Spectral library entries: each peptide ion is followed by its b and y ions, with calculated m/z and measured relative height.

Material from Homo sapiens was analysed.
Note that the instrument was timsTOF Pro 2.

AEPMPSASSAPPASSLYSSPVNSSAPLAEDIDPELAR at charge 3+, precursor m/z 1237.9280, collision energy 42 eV
669.849[100] "y12²⁺"
929.403[41] "b10"
1057.516[19] "y9"
1116.045[54] "y21²⁺"
1216.103[65] "y23²⁺"
1338.690[20] "y12"
1392.190[28] "y27²⁺"
1496.759[63] "y14"

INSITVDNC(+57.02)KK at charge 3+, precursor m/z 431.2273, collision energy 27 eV
275.208[24] "y2"
315.166[13] "b3"
432.716[64] "y7²⁺"
435.238[27] "y3"
549.281[40] "y4"
573.285[11] "b10²⁺"
664.308[22] "y5"
763.377[62] "y6"
864.424[100] "y7"
977.508[72] "y8"

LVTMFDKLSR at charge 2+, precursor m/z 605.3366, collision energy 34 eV
262.151[13] "y2"
314.207[91] "b3"
503.330[50] "y4"
618.357[10] "y5"
765.425[41] "y6"
896.466[100] "y7"
997.514[41] "y8"
1096.582[39] "y9"

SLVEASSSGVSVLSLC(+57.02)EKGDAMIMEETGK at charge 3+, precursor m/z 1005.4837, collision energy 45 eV
204.134[62] "y2"
300.192[12] "b3"
305.182[100] "y3"
429.234[69] "b4"
434.225[73] "y4"
500.271[36] "b5"
587.304[27] "b6"
694.308[47] "y6"
807.392[26] "y7"
917.467[26] "b18²⁺"
938.432[60] "y8"
1049.497[46] "y19²⁺"
1099.031[14] "y20²⁺"
1127.542[73] "y21²⁺"
1171.058[16] "y22²⁺"
1214.574[12] "y23²⁺"
1258.090[33] "y24²⁺"
1293.608[72] "y25²⁺"
1309.613[17] "y12"
1358.130[40] "y26²⁺"
1407.664[28] "y27²⁺"

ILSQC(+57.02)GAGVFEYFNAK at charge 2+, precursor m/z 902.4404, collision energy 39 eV
479.261[40] "y4"
602.297[18] "b5"
642.325[55] "y5"
659.318[8] "b6"
730.355[26] "b7"
771.367[10] "y6"
886.445[34] "b9"
918.436[49] "y7"
1017.504[40] "y8"
1033.514[8] "b10"
1074.526[100] "y9"
1145.563[29] "y10"
1202.584[8] "y11"
1362.615[9] "y12"
1690.789[8] "y15"

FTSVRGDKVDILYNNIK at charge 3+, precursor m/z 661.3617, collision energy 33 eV
260.197[53] "y2"
374.240[54] "y3"
382.719[40] "y6²⁺"
488.283[89] "y4"
495.772[89] "b9²⁺"
553.285[55] "b10²⁺"
609.828[100] "b11²⁺"
610.356[21] "y10²⁺"
651.346[59] "y5"
666.370[41] "b12²⁺"
763.373[10] "b7"
764.430[54] "y6"
804.923[9] "b14²⁺"
861.944[24] "b15²⁺"
867.481[27] "y15²⁺"
877.514[21] "y7"
891.468[44] "b8"
918.005[10] "y16²⁺"
918.486[43] "b16²⁺"
990.537[9] "b9"
992.541[30] "y8"
1091.609[26] "y9"
1218.648[29] "b11"
1331.732[23] "b12"

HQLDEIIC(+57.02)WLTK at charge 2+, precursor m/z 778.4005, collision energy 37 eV
248.160[26] "y2"
361.245[100] "y3"
379.209[44] "b3"
494.236[96] "b4"
623.278[25] "b5"
707.354[77] "y5"
820.439[40] "y6"
849.446[12] "b7"
933.523[56] "y7"
1009.477[46] "b8"
1195.556[32] "b9"
1290.676[52] "y10"
1308.641[12] "b10"

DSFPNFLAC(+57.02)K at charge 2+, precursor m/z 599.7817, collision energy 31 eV
307.143[45] "y2"
378.181[37] "y3"
447.187[6] "b4"
491.265[26] "y4"
638.333[22] "y5"
708.299[16] "b6"
752.376[33] "y6"
849.429[100] "y7"
996.497[15] "y8"

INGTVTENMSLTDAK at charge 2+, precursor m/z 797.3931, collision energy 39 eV
218.150[100] "y2"
228.134[78] "b2"
285.156[46] "b3"
333.177[12] "y3"
386.203[91] "b4"
434.225[62] "y4"
485.272[51] "b5"
547.309[27] "y5"
586.320[40] "b6"
634.341[81] "y6"
765.381[45] "y7"
879.424[53] "y8"
960.445[44] "b9"
1008.467[31] "y9"
1047.478[13] "b10"
1109.514[80] "y10"
1208.583[14] "y11"
1309.630[60] "y12"
1366.652[100] "y13"
1376.636[27] "b13"

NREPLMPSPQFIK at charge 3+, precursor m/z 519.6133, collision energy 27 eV
316.692[58] "y5²⁺"
407.265[35] "y3"
408.734[19] "y7²⁺"
419.716[65] "b7²⁺"
497.247[8] "b4"
535.324[83] "y4"
610.331[100] "b5"
632.377[86] "y5"
719.409[55] "y6"
741.371[19] "b6"
816.461[77] "y7"

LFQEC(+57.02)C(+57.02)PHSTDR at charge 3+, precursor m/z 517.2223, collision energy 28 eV
261.160[10] "b2"
290.146[15] "y2"
308.146[15] "y5²⁺"
356.672[39] "y6²⁺"
389.218[5] "b3"
391.194[19] "y3"
436.688[42] "y7²⁺"
478.226[68] "y4"
516.703[34] "y8²⁺"
518.261[2] "b4"
536.721[6] "b8²⁺"
581.224[19] "y9²⁺"
615.284[46] "y5"
645.254[9] "y10²⁺"
678.292[5] "b5"
712.337[100] "y6"
718.788[13] "y11²⁺"
872.368[21] "y7"
1032.399[25] "y8"
1161.441[13] "y9"
1289.500[2] "y10"

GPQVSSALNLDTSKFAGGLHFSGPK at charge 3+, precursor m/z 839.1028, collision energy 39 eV
244.166[54] "y2"
283.140[18] "b3"
301.187[18] "y3"
382.208[53] "b4"
469.241[30] "b5"
535.287[48] "y5"
556.273[7] "b6"
559.293[39] "y11²⁺"
627.310[14] "b7"
672.346[58] "y6"
717.380[17] "y14²⁺"
774.894[44] "y15²⁺"
831.436[30] "y16²⁺"
842.452[43] "y8"
888.457[17] "y17²⁺"
899.473[23] "y9"
944.999[40] "y18²⁺"
970.510[17] "y10"
980.518[15] "y19²⁺"
1024.034[16] "y20²⁺"
1067.550[43] "y21²⁺"
1108.061[32] "b22²⁺"
1117.084[16] "y22²⁺"
1117.579[100] "y11"
1245.674[10] "y12"
1433.754[39] "y14"